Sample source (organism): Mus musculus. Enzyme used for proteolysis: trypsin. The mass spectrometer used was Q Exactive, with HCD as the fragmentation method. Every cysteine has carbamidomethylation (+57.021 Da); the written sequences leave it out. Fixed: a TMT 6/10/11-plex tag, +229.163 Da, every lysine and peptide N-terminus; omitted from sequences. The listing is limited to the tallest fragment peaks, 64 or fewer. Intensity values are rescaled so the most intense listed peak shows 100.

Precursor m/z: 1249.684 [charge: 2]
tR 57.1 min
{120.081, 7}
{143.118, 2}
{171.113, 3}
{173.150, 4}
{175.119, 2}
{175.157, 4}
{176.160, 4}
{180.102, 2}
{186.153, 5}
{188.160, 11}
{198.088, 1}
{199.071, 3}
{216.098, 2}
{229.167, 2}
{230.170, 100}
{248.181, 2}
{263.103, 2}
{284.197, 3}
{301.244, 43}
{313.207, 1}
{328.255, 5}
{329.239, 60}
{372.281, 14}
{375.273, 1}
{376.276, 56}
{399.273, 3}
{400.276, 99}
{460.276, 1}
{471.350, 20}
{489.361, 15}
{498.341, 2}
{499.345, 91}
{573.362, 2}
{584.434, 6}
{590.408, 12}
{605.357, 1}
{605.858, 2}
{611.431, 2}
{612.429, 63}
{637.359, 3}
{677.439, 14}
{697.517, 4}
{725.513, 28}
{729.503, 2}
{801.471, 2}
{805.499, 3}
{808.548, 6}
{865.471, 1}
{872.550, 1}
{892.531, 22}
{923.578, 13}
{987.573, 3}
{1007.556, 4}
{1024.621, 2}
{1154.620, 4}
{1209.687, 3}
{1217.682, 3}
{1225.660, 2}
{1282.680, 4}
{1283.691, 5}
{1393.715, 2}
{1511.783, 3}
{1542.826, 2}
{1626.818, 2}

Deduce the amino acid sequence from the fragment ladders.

Precursor (2+) at m/z 1249.684: neutral mass 2497.353 Da.

With water plus a proton (19.018) as the starting point, the y ladder from the C-terminus reads:
y1 376.276: +357.258 = K(+229.16)
y2 489.361: +113.085 = L/I
y3 590.408: +101.047 = T
y4 677.439: +87.031 = S
y5 805.499: +128.060 = Q
y6 892.531: +87.032 = S
y7 1007.556: +115.025 = D
y8 1154.620: +147.064 = F
y9 1225.660: +71.040 = A
y10 1282.680: +57.020 = G
y12 1511.783: +229.103 = tentatively Q + T, order unknown
y13 1626.818: +115.035 = D
Spacing between the final y ion and MH+: 871.54 = an unresolved gap

b series from the N-terminal end, starting value H+ (1.007):
b1 329.239: +328.232 = V with the terminal +229.16
b2 400.276: +71.037 = A
b3 499.345: +99.069 = V
b4 612.429: +113.084 = L/I
b5 725.513: +113.084 = L/I
b6 872.550: +147.037 = M(+15.99)
b7 987.573: +115.023 = D

Sequence with mass gaps: VAVLLM[+15.9949]D{229.103}GAFDSQSTLK. Each L may be isoleucine.

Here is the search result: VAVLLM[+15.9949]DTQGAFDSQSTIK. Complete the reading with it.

229.103 = TQ (calculated 229.106)
The peptide's calculated mass is 2497.350 Da.

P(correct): 99%
Peak annotations:
mz,ion
376.276,y(1)
489.361,y(2)
590.408,y(3)
677.439,y(4)
805.499,y(5)
892.531,y(6)
1007.556,y(7)
1154.620,y(8)
1225.660,y(9)
1282.680,y(10)
1511.783,y(12)
1626.818,y(13)
329.239,b(1)
400.276,b(2)
499.345,b(3)
612.429,b(4)
725.513,b(5)
872.550,b(6)
987.573,b(7)
1393.715,y(11)-NH3
808.548,b(6)-CH4SO
923.578,b(7)-CH4SO
1024.621,b(8)-CH4SO
301.244,a(1)
372.281,a(2)
471.350,a(3)
584.434,a(4)
697.517,a(5)
1217.682,precursor-CH4SO++
143.118,internal-AV-CO
171.113,internal-AV
198.088,internal-SQ-H2O
216.098,internal-SQ
263.103,internal-FD
284.197,internal-AVL
120.081,imm. F
230.170,whole tag
1283.691,y(10) M+1